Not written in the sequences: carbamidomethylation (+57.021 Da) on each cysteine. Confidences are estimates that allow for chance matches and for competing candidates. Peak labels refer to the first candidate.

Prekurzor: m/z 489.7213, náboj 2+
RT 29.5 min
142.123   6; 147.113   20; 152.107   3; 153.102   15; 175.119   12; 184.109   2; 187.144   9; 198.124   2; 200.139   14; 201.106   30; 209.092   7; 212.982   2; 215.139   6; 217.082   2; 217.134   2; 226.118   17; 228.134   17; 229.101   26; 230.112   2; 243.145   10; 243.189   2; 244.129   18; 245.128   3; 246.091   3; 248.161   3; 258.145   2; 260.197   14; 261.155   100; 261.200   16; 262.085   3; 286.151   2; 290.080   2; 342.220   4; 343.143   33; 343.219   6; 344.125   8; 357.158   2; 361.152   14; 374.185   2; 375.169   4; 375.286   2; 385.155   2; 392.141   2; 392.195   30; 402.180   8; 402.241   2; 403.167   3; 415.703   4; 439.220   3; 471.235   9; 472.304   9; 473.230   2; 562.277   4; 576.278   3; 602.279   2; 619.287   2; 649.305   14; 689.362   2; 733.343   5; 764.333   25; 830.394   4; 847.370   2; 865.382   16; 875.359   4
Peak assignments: y1 = 147.113, y2-H2O = 258.145, a2 = 262.085, b2 = 290.080, b5-H2O(2+) = 343.143, a3 = 375.169, b3-H2O = 385.155, b3 = 403.167, y3 = 439.220, y4 = 576.278, y5 = 689.362
Putative peptide: CELHYEK, probability 90%
Modifications: only the fixed ones
Molecular formula: C42H63N11O14S
Calculated monoisotopic mass: 977.4277 Da
Mass error: +0.4 ppm
Backbone bonds with an ion: 4 of 6
Protein: Haptoglobin (Hp, P06866)
Location: 250-256
Organism: Rattus norvegicus
Measured neutral mass: 977.428 Da

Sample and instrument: The sample comes from Rattus norvegicus. Sample conditions: strain: Sprague-Dawley; material: liver; treatment: none (standard diet alone); dose: 0 mg/kg body weight; medium: standard diet; time: 12 weeks. The proteins underwent trypsin digestion. Spectra were acquired by HCD fragmentation; the instrument was Q Exactive.